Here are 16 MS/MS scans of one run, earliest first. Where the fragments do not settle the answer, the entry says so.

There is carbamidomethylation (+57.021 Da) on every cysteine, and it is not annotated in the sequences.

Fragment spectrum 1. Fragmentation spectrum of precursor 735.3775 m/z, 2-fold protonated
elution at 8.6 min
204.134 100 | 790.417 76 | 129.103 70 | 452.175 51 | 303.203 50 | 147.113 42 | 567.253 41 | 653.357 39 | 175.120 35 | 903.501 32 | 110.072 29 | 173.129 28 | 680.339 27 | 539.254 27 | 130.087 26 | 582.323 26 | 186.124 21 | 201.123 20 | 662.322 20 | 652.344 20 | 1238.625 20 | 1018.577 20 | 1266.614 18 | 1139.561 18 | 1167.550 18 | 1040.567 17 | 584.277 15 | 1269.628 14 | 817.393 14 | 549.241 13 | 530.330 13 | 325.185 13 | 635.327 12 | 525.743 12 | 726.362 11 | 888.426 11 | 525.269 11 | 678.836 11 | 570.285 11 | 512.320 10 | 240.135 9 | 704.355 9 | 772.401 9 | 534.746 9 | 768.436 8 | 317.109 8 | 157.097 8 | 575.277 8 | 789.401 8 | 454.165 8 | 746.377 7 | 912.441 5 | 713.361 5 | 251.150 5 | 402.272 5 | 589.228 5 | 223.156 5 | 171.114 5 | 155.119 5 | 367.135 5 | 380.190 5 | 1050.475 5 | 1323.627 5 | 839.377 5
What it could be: no peptide assigned
Observed mass: 1468.740 Da

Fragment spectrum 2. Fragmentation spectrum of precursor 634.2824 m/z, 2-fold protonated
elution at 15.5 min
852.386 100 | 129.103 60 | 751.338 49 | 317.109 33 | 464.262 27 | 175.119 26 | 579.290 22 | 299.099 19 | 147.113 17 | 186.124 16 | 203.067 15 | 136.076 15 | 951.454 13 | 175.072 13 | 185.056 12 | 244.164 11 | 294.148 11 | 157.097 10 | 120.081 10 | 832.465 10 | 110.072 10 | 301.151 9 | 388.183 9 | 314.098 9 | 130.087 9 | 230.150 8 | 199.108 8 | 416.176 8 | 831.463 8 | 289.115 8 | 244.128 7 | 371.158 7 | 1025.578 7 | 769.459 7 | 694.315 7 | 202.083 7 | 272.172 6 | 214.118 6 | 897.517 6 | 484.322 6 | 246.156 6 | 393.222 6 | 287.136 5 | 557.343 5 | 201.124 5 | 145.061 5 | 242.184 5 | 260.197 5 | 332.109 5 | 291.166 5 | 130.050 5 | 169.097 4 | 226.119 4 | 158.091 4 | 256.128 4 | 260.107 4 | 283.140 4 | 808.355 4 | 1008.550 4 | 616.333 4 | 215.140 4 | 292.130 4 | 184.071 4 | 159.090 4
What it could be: none found
Observed mass: 1266.550 Da

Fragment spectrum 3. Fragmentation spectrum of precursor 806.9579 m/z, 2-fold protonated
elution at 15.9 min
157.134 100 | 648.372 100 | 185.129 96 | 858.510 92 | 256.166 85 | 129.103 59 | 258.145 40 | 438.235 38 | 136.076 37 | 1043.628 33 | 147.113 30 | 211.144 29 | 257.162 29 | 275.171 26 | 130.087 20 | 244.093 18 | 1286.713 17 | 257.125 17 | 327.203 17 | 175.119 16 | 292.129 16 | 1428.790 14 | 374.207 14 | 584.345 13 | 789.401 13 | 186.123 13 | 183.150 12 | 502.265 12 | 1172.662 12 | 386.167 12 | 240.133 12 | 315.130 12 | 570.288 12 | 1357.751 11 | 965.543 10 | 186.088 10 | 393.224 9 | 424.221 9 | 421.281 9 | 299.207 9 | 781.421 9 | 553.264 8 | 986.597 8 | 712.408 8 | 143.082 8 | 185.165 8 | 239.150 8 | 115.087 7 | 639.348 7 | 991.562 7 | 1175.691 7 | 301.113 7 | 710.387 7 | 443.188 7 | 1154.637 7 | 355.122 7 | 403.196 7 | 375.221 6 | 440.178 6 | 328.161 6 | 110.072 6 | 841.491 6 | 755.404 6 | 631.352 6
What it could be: none found
Observed mass: 1611.901 Da

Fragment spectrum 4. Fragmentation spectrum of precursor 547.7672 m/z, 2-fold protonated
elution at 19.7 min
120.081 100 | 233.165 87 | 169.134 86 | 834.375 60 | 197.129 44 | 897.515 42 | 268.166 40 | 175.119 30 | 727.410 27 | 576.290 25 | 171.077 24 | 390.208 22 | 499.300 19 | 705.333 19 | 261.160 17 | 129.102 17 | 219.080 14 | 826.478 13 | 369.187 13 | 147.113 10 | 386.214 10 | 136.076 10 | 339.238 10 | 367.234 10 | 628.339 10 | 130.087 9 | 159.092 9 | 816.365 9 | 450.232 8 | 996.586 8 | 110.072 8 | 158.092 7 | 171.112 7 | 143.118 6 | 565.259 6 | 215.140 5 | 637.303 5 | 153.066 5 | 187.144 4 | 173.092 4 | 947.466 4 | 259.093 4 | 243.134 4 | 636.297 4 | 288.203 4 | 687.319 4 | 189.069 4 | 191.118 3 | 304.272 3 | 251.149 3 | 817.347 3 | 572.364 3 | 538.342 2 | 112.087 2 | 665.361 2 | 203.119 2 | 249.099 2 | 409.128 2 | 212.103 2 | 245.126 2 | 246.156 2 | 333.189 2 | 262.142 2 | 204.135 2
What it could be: none found
Observed mass: 1093.520 Da

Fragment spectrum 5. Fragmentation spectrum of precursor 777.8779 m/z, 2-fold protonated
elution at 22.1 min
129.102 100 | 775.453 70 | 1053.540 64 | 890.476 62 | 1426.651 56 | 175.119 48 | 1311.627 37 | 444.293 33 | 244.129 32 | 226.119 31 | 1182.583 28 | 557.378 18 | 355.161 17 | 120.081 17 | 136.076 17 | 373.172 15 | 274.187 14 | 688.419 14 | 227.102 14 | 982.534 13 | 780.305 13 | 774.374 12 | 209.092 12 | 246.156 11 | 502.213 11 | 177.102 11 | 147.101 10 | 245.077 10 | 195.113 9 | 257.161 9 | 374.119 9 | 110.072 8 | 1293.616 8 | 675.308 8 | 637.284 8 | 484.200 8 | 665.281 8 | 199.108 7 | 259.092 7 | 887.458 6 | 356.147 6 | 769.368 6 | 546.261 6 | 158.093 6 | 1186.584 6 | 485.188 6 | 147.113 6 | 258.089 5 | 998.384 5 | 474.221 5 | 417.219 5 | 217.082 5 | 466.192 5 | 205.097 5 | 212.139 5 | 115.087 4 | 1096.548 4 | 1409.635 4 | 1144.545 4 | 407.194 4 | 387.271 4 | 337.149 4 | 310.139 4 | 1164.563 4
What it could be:
* KDEEYDSMIGIVR (98%)
Observed mass: 1553.741 Da
Residues the ladder does not order: none
Labelled peaks:
775.453,y7
1053.540,y9
890.476,y8
1426.651,y12
175.119,y1
1311.627,y11
444.293,y4
244.129,b2
226.119,b2-H2O
1182.583,y10
557.378,y5
355.161,b3-H2O
136.076,imm. Y
373.172,b3
274.187,y2
688.419,y6
227.102,b2-NH3
780.305,b6
502.213,b4
245.077,internal DE
257.161,y2-NH3
374.119,internal DEE
1293.616,y11-H2O
637.284,a5
484.200,b4-H2O
665.281,b5
259.092,internal EE
356.147,b3-NH3
769.368,p-NH3 2+
158.093,y1-NH3
485.188,b4-NH3
998.384,b8
474.221,a4
217.082,internal DE-CO
1409.635,y12-NH3
387.271,y3
1164.563,y10-H2O

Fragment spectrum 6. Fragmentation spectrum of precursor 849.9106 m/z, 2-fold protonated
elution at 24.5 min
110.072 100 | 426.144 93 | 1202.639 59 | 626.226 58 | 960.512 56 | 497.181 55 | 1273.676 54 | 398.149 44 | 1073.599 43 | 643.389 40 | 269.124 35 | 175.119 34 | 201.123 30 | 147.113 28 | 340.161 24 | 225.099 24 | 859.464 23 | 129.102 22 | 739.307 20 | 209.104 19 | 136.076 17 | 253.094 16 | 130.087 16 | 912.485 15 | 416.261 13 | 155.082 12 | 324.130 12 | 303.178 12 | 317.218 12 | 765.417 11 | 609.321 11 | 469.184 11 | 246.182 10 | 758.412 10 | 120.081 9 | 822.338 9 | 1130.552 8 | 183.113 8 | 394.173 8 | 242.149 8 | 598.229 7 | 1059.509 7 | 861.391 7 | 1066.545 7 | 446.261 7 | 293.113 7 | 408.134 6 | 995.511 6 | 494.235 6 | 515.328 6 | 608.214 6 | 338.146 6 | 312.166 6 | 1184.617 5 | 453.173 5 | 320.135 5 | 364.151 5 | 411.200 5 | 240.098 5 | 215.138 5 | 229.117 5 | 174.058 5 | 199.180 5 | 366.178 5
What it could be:
* EVPGN(deam)AAM(ox)FGVYEAVK (65%)
* EVPGNAAM(ox)FGVYEAVK selected as M+1 (25%)
Observed mass: 1697.807 Da
Labelled peaks for the first candidate:
201.123,a2
147.113,y1
129.102,y1-H2O
136.076,imm. Y
130.087,y1-NH3
912.485,y8
317.218,y3
765.417,y7
609.321,y5
246.182,y2
120.081,imm. F
1130.552,y10
1059.509,y9
446.261,y4
229.117,b2

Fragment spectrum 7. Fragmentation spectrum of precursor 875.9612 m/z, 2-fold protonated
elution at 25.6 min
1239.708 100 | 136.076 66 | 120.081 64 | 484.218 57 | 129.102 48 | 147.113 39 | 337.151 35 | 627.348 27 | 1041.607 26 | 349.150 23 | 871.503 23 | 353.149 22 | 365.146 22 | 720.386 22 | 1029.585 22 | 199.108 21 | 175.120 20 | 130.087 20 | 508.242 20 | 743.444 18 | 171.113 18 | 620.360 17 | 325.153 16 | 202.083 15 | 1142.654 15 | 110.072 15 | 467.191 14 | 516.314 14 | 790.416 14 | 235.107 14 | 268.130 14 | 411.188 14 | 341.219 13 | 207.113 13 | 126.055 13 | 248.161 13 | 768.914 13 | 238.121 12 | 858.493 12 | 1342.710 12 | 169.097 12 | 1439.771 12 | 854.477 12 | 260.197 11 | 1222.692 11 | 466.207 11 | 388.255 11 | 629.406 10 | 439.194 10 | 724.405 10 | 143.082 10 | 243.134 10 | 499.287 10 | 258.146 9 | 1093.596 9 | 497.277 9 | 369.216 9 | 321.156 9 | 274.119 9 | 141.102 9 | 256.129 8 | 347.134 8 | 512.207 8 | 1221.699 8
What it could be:
* AAAPPPTDPLTLTVEEK selected as M+1 (75%)
* something unlisted (25%)
Observed mass: 1749.908 Da (M+1 peak)
Labelled peaks:
129.102,y1-H2O
147.113,y1
720.386,y13 2+
1029.585,y9
130.087,y1-NH3
768.914,y14 2+
1342.710,y12
1439.771,y13
143.082,b2
258.146,y2-H2O

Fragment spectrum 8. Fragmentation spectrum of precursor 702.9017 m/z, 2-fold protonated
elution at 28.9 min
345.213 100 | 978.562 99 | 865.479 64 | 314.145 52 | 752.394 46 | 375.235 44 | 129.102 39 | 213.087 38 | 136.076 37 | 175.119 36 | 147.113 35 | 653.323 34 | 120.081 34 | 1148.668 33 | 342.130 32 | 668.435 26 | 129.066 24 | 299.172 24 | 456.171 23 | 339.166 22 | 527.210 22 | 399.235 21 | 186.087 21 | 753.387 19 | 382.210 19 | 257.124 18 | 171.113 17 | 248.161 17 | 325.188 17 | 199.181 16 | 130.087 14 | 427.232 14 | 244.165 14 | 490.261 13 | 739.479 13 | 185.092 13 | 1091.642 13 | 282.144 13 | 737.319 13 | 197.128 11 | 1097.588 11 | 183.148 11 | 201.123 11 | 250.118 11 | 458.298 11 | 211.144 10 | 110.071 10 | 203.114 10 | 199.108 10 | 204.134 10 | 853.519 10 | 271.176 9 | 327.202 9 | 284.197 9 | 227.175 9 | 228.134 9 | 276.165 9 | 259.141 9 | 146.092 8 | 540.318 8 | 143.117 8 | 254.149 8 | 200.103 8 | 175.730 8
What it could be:
* GAQGIILVYDVTR (90%)
Observed mass: 1403.789 Da
Residues the ladder does not order: G1-A2
Labelled peaks:
978.562,y8
865.479,y7
314.145,b4
752.394,y6
375.235,y3
136.076,imm. Y
175.119,y1
653.323,y5
1148.668,y10
129.066,b2
299.172,internal QGI
399.235,a5
186.087,internal QG
257.124,b3
171.113,internal GI
199.181,internal II-CO
427.232,b5
490.261,y4
1091.642,y9
201.123,internal VT
284.197,internal GII
227.175,internal II
276.165,y2
259.141,y2-NH3
540.318,b6
143.117,internal GI-CO
200.103,internal AQ

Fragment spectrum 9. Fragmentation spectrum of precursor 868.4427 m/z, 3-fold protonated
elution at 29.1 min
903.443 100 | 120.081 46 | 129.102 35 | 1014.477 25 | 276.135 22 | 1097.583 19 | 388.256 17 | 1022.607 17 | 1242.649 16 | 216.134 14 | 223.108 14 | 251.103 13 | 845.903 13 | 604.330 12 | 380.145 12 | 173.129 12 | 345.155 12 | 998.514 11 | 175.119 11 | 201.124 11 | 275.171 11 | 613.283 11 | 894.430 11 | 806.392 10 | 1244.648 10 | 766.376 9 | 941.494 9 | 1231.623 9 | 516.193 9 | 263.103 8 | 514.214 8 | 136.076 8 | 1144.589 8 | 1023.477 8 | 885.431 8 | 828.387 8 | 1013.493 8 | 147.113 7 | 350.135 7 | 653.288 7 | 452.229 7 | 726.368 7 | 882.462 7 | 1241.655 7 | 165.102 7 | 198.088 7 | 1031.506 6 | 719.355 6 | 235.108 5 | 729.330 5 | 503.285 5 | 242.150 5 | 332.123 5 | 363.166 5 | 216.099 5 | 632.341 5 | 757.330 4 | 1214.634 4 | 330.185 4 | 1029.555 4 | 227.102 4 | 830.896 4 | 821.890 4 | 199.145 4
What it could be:
* SKPETGEVIGVFQSLQPSDTDLGAK (99%)
Observed mass: 2602.306 Da
Termini: one end was not made by the enzyme
Residues the ladder does not order: S1-K2, P3-E7, V8-I9, G23-A24
Labelled peaks:
903.443,y9
120.081,imm. F
129.102,y1-H2O
1014.477,y10-NH3
276.135,internal FQ
1097.583,b11
388.256,y4
216.134,b2
604.330,y6
345.155,internal FQS-H2O
998.514,b10
201.124,y2-NH3
275.171,y3
613.283,internal PETGEV
806.392,y8
1244.648,b12
941.494,b9
1231.623,y12
516.193,internal PSDTD
514.214,internal PETGE
1144.589,y11
885.431,y9-H2O
1013.493,y10-H2O
147.113,y1
452.229,y9 2+
198.088,internal QS-H2O
1031.506,y10
719.355,y7
729.330,b7
503.285,y5
242.150,internal LQ
363.166,internal FQS
216.099,internal QS
227.102,internal PE

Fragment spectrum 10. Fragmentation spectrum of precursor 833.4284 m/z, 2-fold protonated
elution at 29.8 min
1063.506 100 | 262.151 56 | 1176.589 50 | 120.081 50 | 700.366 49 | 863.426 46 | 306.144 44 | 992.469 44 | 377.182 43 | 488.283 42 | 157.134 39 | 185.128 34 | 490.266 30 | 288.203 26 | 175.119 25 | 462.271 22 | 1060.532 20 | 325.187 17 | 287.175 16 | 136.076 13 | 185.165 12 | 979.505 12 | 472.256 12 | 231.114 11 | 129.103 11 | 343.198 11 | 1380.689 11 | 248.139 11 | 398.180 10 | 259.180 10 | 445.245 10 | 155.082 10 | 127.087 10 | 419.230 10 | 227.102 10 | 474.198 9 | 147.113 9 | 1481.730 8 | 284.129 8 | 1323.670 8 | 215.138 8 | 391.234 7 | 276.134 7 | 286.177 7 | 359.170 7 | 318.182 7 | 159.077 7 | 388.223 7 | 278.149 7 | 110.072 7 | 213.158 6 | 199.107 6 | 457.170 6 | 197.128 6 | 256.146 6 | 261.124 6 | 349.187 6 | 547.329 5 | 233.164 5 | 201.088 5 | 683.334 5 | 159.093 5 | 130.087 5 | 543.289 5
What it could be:
* AITGFIAQ(deam)YPDAELR (99%)
Observed mass: 1664.842 Da
Residues the ladder does not order: A1-I2, P10-D11, A12-E13
Labelled peaks:
1063.506,y9
1176.589,y10
120.081,imm. F
700.366,y6
863.426,y7
306.144,internal TGF
992.469,y8
488.283,y4
157.134,a2
185.128,b2
490.266,b5
288.203,y2
175.119,y1
462.271,a5
325.187,b4-H2O
136.076,imm. Y
472.256,b5-H2O
343.198,b4
1380.689,y12
419.230,internal ITGF
1481.730,y13
1323.670,y11
215.138,internal IT
286.177,b3
318.182,internal GFI
159.077,internal TG
197.128,internal IT-H2O
261.124,internal YP
201.088,internal AQ(deam)
683.334,y6-NH3

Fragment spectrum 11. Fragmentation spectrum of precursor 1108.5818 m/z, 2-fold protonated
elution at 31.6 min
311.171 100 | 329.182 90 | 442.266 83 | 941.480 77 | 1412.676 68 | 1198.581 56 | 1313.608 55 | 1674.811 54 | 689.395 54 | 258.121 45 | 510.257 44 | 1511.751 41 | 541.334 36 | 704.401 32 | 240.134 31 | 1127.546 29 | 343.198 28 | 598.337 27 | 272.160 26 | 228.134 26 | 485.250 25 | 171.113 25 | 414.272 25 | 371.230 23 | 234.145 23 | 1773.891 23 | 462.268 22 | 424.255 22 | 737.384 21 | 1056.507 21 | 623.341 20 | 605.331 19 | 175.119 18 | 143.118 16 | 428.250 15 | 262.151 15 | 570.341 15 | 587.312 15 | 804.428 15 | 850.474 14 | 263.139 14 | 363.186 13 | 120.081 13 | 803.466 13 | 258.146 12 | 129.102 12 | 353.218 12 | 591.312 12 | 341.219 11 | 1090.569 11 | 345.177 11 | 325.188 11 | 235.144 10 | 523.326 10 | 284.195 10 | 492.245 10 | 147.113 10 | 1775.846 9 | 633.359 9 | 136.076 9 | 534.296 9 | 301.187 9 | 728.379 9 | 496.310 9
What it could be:
* AVSAIVYVVDAADHDNISISR selected as M+1 (90%)
Observed mass: 2215.149 Da (M+1 peak)
Residues the ladder does not order: A1-V2, N16-I17, S18-I19
Labelled peaks:
311.171,b4-H2O
329.182,b4
442.266,b5
941.480,y8
1412.676,y13
1198.581,y11
1313.608,y12
1674.811,y15
689.395,y6
1511.751,y14
541.334,b6
704.401,b7
240.134,b3-H2O
1127.546,y10
272.160,internal SAI
228.134,internal NI
171.113,b2
414.272,a5
371.230,internal VSAI
1773.891,y16
462.268,y4
424.255,b5-H2O
1056.507,y9
175.119,y1
143.118,a2
428.250,internal NISI
262.151,y2
804.428,y7
263.139,internal VY
803.466,b8
258.146,b3
235.144,internal VY-CO
523.326,b6-H2O
284.195,internal AIV
136.076,imm. Y
301.187,a4

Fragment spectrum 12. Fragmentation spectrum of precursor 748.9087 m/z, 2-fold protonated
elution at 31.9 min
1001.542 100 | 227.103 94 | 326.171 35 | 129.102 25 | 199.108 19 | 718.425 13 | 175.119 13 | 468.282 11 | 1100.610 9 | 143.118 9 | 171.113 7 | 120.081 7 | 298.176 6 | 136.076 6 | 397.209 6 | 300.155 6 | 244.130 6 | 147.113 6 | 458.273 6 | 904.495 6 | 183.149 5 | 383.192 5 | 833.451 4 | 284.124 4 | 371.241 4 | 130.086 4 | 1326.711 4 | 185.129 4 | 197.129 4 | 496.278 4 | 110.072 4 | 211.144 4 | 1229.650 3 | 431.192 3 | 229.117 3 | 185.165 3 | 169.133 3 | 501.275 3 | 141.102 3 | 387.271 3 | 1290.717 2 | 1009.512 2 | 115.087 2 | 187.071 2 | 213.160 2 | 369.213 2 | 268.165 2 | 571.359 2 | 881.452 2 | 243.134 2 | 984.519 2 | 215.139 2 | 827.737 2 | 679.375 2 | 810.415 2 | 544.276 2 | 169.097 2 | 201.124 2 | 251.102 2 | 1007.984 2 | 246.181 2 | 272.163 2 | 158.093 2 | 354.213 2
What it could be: no peptide assigned
Observed mass: 1495.803 Da

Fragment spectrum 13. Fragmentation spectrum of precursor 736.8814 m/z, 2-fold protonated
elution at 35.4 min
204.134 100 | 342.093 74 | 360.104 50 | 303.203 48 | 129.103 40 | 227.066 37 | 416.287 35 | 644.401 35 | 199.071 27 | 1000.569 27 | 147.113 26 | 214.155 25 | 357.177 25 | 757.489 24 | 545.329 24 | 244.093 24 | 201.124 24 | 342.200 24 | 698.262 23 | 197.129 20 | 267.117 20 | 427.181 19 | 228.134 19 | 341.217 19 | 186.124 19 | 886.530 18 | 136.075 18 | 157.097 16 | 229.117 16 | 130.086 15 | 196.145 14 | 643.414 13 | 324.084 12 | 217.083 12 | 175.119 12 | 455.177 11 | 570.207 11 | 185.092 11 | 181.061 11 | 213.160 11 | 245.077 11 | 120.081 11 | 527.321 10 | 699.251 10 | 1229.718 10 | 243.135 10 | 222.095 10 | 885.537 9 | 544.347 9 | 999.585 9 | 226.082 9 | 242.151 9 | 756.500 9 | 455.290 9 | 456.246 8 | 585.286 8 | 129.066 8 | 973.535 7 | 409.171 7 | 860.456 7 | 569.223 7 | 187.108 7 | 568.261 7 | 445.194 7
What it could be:
* EDDLNEIVQ(deam)LVGK (75%)
* EDDLNEIVQLVGK selected as M+1 (20%)
Observed mass: 1471.748 Da
Labelled peaks for the first candidate:
204.134,y2
342.093,b3-H2O
360.104,b3
303.203,y3
129.103,y1-H2O
227.066,b2-H2O
416.287,y4
644.401,y6
1000.569,y9
147.113,y1
357.177,internal LNE
757.489,y7
545.329,y5
244.093,internal NE
201.124,internal DL-CO
342.200,internal EIV
698.262,b6-H2O
228.134,internal LN
186.124,y2-H2O
886.530,y8
157.097,internal VG
229.117,internal DL
130.086,y1-NH3
217.083,a2
455.177,b4-H2O
570.207,b5-NH3
213.160,internal IV
245.077,b2
699.251,b6-NH3
243.135,internal EI
226.082,internal NE-H2O
455.290,internal IVQ(deam)L
456.246,internal NEIV
569.223,b5-H2O
187.108,y2-NH3

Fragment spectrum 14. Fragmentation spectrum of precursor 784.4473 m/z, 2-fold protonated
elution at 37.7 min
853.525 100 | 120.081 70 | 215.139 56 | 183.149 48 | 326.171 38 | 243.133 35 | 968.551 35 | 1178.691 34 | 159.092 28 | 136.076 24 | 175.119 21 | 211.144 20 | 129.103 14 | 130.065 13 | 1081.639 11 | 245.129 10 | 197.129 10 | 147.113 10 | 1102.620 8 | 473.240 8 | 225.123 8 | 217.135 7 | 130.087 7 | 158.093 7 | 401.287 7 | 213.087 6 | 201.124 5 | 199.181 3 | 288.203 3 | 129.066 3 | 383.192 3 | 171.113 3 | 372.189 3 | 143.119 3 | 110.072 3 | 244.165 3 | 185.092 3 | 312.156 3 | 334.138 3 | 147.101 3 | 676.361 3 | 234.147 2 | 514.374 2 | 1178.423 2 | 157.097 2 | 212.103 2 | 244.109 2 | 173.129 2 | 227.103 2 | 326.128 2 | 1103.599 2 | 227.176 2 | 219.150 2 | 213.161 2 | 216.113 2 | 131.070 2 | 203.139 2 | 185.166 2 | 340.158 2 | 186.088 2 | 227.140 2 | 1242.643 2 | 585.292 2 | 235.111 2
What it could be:
* Q(deam)IFPIDPNQILLR (90%)
Observed mass: 1566.880 Da
Residues the ladder does not order: Q1-I2, P7-Q9
Labelled peaks:
853.525,y7
120.081,imm. F
215.139,a2
183.149,internal PI-CO
326.171,internal PID
243.133,b2
968.551,y8
1178.691,y10
175.119,y1
211.144,internal PI
1081.639,y9
245.129,internal FP
473.240,internal FPID
225.123,b2-H2O
217.135,internal FP-CO
158.093,y1-NH3
401.287,y3
213.087,internal DP
199.181,internal IL-CO
288.203,y2
372.189,b3-H2O
185.092,internal DP-CO
514.374,y4
212.103,internal PN
227.176,internal IL

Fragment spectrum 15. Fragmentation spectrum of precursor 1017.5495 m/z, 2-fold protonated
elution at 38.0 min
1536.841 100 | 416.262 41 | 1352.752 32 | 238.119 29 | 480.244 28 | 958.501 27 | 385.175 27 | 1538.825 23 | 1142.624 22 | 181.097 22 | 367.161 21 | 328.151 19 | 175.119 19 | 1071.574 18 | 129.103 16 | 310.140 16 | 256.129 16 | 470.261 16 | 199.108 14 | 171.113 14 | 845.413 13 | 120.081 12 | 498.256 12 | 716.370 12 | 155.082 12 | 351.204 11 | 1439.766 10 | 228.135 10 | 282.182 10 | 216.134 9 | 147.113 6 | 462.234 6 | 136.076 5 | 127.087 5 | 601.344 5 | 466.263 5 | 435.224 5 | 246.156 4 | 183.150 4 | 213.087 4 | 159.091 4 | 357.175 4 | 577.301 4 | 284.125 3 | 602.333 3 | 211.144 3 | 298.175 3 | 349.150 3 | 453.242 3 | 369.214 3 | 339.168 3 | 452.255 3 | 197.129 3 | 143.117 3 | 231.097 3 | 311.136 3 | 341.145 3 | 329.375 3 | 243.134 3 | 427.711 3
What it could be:
* IGPTEPSPLAILENAN(deam)GLAR (85%)
* IGPTEPSPLAILEN(deam)ANGLAR (10%)
Observed mass: 2033.084 Da
Residues the ladder does not order: I1-G2, P3-T4, P6-S7, P8-L9, A15-N16, G17-L18
Labelled peaks for the first candidate:
1536.841,y15
416.262,y4
1352.752,y13
238.119,internal GPT-H2O
480.244,b5-H2O
958.501,y9
385.175,internal GPTE
1142.624,y11
181.097,internal PT-H2O
328.151,internal PTE
175.119,y1
1071.574,y10
310.140,internal PTE-H2O
256.129,internal GPT
470.261,a5
199.108,internal PT
171.113,b2
845.413,y8
498.256,b5
716.370,y7
155.082,internal GP
351.204,b4-H2O
282.182,internal PLA
127.087,internal GP-CO
466.263,internal PSPLA
246.156,y2
183.150,internal PL-CO
213.087,internal TE-H2O
357.175,internal LEN
577.301,b6-H2O
602.333,y6
211.144,internal PL
298.175,internal SPL
369.214,b4
339.168,internal LEN-H2O
143.117,a2
231.097,internal TE
243.134,internal LE

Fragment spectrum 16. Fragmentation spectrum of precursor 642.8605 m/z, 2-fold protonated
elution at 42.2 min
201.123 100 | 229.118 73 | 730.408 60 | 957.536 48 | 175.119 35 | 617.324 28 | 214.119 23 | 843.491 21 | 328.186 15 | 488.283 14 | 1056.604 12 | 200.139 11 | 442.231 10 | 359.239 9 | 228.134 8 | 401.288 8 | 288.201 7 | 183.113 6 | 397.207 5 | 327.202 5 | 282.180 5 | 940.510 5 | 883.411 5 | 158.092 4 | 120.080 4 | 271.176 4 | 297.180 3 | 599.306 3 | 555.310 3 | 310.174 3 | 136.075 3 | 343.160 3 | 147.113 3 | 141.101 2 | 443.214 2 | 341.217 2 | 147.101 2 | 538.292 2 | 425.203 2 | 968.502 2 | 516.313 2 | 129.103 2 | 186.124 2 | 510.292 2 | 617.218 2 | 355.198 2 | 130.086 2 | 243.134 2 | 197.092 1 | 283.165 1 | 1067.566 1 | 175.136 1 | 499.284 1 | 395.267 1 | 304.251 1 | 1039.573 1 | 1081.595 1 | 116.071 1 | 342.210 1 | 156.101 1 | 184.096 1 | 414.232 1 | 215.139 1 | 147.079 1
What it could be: unidentified
Observed mass: 1283.706 Da

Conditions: Protease used: trypsin. The instrument in this experiment was Q Exactive.